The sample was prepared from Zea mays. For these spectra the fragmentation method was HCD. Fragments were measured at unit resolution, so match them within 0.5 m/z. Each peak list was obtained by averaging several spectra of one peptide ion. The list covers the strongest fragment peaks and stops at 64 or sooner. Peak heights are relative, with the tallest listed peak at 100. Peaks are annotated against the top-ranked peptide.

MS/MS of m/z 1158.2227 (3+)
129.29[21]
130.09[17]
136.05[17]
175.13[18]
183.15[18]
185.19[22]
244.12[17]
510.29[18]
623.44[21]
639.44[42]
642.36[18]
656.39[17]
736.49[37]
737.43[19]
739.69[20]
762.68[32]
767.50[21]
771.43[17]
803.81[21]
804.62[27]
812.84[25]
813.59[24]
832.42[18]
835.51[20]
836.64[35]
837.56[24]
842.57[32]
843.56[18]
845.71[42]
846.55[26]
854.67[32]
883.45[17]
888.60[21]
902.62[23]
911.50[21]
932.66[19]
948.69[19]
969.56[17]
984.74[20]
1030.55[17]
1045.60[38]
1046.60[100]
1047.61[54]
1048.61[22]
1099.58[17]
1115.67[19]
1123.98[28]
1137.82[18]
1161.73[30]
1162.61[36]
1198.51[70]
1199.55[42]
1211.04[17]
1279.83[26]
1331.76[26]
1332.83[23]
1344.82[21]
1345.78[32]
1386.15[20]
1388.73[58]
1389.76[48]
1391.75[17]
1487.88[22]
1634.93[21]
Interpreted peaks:
mz,ion
736.49,y6
835.51,y7
1046.60,y9
1161.73,y10
1331.76,y12
1388.73,y13
1487.88,y14
1634.93,y15
639.44,b7
767.50,b8
969.56,b10
1198.51,b12
762.68,b15++
812.84,b16++
129.29,y1-H2O
1344.82,y25-H2O++
1391.75,b14-H2O
984.74,b19-H2O++
854.67,b17-H2O++ or b9
737.43,y6 isotope
1047.61,y9 isotope
1199.55,b12 isotope
1332.83,y12 isotope
1389.76,y13 isotope
Assignment: VPSAQGVQSDNDPNNTTIFVGGLDPNVTEDMLK [0.90]
Chemical formula: C147H234N40O55S